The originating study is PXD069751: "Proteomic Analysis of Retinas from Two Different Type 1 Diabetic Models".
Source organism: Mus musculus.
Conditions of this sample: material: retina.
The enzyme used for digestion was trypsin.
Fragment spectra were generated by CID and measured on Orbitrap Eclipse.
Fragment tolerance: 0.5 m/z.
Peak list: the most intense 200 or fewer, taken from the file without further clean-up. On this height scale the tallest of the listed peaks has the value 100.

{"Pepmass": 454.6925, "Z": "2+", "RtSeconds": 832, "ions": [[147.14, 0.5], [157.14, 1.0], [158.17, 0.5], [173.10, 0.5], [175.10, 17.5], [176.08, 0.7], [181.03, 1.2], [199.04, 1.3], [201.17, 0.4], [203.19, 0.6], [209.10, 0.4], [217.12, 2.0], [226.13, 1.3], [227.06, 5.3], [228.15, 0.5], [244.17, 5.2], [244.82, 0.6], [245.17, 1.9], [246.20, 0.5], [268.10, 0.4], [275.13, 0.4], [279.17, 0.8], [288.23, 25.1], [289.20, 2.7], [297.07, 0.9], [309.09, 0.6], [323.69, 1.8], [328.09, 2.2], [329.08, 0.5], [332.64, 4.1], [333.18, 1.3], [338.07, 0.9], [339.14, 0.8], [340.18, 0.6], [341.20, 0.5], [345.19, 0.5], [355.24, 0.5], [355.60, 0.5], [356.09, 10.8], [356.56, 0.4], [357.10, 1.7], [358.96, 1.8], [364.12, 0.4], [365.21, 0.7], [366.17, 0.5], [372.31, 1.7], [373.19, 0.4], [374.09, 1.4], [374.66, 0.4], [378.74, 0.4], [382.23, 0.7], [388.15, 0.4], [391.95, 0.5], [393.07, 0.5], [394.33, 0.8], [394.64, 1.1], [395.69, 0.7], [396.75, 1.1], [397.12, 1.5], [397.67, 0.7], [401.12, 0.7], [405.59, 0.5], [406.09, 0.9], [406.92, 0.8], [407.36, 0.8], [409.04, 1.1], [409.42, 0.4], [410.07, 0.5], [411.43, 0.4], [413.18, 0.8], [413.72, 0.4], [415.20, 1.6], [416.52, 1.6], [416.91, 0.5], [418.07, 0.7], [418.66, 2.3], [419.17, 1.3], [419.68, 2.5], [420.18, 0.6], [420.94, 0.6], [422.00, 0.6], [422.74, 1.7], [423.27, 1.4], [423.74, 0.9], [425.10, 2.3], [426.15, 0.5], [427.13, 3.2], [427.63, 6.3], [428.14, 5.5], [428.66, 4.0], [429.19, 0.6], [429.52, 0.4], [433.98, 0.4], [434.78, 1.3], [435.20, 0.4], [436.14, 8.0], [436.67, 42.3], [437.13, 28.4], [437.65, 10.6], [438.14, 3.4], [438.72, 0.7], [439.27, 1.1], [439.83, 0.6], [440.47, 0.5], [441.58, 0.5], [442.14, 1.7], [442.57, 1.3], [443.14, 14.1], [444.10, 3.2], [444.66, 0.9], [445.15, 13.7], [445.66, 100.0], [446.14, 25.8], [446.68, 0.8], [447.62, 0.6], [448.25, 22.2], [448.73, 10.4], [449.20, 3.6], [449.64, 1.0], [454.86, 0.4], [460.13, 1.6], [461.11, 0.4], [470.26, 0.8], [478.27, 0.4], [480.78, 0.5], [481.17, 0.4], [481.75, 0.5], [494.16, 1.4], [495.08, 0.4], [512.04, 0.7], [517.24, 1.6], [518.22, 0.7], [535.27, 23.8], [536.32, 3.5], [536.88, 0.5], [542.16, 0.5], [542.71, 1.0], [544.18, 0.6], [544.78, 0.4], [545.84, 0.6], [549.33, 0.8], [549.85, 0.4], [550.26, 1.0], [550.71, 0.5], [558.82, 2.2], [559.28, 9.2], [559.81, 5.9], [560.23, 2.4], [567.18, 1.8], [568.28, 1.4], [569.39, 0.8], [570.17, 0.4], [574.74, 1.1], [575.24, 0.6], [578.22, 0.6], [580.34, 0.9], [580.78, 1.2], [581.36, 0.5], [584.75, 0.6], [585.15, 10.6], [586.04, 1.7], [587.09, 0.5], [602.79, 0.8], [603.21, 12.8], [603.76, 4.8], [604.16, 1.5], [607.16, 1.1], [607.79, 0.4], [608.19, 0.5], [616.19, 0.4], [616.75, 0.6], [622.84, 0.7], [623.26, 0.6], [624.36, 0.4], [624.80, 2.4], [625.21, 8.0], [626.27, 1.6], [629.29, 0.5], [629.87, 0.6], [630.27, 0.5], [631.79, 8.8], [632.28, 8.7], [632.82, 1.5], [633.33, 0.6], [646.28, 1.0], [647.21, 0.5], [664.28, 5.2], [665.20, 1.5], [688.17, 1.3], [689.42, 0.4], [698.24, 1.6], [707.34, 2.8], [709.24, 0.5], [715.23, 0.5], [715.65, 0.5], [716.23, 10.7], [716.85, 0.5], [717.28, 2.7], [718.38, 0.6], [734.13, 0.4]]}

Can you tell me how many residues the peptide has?
Length: 7 residues.

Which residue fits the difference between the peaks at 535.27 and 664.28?
Observed difference: 129.01. Matching residue: glutamate (E). Residue mass: 129.04.

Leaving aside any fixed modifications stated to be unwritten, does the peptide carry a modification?
The answer is yes: carbamidomethylation on C5.

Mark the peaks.
y1 at 175.10 | a2 at 217.12 | b2-H2O at 227.06 | y2 at 288.23 | y5++ at 332.64 | b3-H2O at 356.09 | b4-H2O at 443.14 | b4-H2O M+1 at 444.10 | prec-H2O++ at 445.66 | y3 at 448.25 | y4 at 535.27 | y4 M+1 at 536.32 | b5-H2O at 603.21 | y5 at 664.28 | y5 M+1 at 665.20 | b6-H2O at 716.23

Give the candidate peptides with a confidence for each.
EDESC(cam)LR, firm, 98%

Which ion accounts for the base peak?
Identity of m/z 445.66: prec-H2O++ - the whole peptide after loss of water.

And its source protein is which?
Phosducin (Pdc, Q9QW08), residues 83 to 89.